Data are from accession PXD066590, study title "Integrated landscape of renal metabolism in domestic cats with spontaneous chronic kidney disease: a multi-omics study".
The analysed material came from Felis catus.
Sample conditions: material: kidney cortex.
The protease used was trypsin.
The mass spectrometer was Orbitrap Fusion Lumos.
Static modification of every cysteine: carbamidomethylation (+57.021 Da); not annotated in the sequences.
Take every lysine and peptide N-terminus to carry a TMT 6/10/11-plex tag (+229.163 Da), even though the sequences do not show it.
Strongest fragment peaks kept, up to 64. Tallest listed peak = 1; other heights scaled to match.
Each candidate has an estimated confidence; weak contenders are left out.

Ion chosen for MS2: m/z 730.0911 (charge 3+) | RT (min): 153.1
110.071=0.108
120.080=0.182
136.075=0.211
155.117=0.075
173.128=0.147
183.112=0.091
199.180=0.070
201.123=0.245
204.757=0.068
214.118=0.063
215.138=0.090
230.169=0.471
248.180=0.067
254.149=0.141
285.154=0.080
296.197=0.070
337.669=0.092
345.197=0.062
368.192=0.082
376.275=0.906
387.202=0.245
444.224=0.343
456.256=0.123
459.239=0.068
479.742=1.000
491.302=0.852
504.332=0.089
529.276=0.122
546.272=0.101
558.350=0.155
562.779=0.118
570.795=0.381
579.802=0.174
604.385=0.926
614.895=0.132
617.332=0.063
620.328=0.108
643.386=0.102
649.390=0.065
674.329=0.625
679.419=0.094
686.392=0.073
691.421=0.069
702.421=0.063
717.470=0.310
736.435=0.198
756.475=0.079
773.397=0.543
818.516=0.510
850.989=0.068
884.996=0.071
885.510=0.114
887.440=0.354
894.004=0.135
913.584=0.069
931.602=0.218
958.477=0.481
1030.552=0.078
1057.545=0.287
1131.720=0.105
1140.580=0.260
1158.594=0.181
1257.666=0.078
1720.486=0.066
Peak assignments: 376.275 y1 +K, 491.302 y2 +D, 604.385 y3 +L, 717.470 y4 +L, 818.516 y5 +T, 931.602 y6 +L, 1131.720 y8 +TV, 345.197 b1 +D, 459.239 b2 +N, 546.272 b3 +S, 674.329 b4 +Q, 773.397 b5 +V, 887.440 b6 +N, 958.477 b7 +A, 1057.545 b8 +V, 1158.594 b9 +T, 1257.666 b10 +V, 913.584 y6-H2O, 1140.580 b9-H2O, 173.128 VT-CO internal, 183.112 VT-H2O internal, 201.123 VT internal, 214.118 VN internal, 215.138 LT internal, 285.154 VNA internal, 230.169 whole tag
Candidate: DNSQVNAVTVLTLLDK
Posterior probability: 0.99
Also possible: none close
PTMs: only the fixed ones
Formula: C90[13C]8H168N22[15N]2O31
Error: -0.1 ppm
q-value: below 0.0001
Source protein: Caveolae associated protein 2 (CAVIN2, A0ABI7XUL2)
Location: 49-64
Protein's organism: Felis catus
Neutral mass: 2187.251 Da